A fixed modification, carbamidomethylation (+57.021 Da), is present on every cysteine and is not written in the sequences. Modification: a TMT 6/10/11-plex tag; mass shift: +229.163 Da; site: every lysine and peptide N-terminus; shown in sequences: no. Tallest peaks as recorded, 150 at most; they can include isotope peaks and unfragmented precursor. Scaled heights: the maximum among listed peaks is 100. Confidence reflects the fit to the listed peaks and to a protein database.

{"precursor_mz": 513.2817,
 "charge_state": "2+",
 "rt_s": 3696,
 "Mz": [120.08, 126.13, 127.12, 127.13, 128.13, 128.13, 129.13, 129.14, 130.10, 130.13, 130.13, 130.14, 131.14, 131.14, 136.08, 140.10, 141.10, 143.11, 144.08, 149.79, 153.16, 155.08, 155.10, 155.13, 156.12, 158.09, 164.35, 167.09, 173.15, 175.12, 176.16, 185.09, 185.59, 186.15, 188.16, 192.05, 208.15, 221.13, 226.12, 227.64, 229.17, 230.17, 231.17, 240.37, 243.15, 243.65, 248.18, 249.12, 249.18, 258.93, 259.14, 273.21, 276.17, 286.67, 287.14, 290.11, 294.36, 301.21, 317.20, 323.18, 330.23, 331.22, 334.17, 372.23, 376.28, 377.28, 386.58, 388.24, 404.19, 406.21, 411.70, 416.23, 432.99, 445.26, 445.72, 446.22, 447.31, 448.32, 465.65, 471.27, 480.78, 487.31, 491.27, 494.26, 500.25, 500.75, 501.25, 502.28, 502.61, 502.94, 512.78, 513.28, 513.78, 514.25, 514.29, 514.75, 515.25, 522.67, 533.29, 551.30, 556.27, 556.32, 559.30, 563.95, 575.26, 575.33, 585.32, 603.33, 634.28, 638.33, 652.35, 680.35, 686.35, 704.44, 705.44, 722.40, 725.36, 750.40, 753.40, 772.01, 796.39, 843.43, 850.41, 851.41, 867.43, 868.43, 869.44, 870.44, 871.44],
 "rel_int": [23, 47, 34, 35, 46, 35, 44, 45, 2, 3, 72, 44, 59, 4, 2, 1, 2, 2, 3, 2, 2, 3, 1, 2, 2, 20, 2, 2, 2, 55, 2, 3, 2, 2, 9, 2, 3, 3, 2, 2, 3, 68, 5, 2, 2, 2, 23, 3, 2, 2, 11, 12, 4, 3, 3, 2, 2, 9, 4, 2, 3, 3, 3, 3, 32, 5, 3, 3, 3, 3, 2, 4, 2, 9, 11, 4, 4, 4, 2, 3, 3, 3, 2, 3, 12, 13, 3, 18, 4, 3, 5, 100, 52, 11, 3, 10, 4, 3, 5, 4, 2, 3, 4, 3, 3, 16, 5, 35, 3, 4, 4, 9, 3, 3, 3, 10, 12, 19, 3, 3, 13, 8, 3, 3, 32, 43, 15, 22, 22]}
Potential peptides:
1) SASQFTR [high]
Mods: only the fixed ones; Theoretical neutral mass: 1024.5504 Da; Precursor error: -1.6 ppm; Intensity explained: 62%; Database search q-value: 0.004; Observed mass: 1024.549 Da; Order not fixed by the main ion series: S3-Q4
Assigned peaks:
| m/z | ion |
|---|---|
| 120.08 | imm(F) |
| 126.13 | reporter |
| 127.12 | reporter |
| 127.13 | reporter |
| 128.13 | reporter |
| 128.13 | reporter |
| 129.13 | reporter |
| 129.14 | reporter |
| 130.13 | reporter |
| 130.13 | reporter |
| 130.14 | reporter |
| 131.14 | reporter |
| 131.14 | reporter |
| 158.09 | y1-NH3 |
| 175.12 | y1 |
| 230.17 | tag ion |
| 231.17 | tag ion 13C |
| 259.14 | y2-NH3 |
| 276.17 | y2 |
| 287.14 | internal-ASQ |
| 317.20 | b1 |
| 388.24 | b2 |
| 406.21 | y3-NH3 |
| 513.28 | precursor++ |
| 513.78 | precursor++ 13C |
| 514.29 | precursor++ 13C2 |
| 575.33 | a4 |
| 585.32 | b4-H2O |
| 603.33 | b4 |
| 638.33 | y5 |
| 722.40 | a5 |
| 750.40 | b5 |

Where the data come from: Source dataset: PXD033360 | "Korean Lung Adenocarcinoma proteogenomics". Species sampled: Homo sapiens. Sample details: material: lung tissue; clinical group: never-smoker lung adenocarcinoma without EGFR or ALK alteration; extract: tryptic peptides, high-pH reversed-phase fraction, global proteome; fraction: 12. Digestion: trypsin. Data were collected with HCD fragmentation on Q Exactive.